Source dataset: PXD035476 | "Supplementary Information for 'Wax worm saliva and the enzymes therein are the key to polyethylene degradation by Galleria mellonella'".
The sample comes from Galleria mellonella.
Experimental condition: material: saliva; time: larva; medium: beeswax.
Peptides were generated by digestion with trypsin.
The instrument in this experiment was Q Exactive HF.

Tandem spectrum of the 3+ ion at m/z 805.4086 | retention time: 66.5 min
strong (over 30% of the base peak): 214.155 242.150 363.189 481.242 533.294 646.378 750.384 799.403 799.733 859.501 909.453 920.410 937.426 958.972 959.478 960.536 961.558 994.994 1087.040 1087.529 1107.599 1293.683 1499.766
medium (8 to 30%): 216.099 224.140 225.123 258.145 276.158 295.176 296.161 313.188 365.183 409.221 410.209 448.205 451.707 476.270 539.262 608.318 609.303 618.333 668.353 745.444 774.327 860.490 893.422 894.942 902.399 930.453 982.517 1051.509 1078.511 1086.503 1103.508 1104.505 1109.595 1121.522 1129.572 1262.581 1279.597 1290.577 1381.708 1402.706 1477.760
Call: not identified